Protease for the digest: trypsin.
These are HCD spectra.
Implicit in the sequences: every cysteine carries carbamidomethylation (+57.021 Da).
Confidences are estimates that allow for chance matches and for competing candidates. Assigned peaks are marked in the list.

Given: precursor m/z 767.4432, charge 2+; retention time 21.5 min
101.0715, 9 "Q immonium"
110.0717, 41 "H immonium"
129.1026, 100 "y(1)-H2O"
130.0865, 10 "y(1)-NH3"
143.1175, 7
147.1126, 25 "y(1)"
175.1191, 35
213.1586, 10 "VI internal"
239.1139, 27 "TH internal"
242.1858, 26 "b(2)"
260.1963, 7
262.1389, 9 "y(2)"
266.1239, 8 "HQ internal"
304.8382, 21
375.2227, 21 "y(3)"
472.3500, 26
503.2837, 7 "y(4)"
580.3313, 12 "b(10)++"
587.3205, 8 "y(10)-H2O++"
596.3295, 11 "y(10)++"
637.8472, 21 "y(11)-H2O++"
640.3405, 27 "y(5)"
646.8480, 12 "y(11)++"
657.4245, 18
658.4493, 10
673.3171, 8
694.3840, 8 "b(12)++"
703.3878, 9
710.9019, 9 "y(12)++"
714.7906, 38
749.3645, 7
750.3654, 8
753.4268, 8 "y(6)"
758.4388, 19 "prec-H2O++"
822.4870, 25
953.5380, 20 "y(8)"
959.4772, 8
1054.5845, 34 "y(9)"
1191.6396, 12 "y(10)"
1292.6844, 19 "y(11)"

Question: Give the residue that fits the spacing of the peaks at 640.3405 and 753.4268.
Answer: Peak-to-peak difference 113.0863; matches leucine or isoleucine (L/I), residue mass 113.0841.

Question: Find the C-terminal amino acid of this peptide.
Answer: Lysine, i.e. K.

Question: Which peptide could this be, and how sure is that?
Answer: LKTHTTVIHQLDK (near certain)

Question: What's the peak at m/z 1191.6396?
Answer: Assignment for m/z 1191.6396: y(10), i.e. the last 10 residues (HTTVIHQLDK), charge 1+.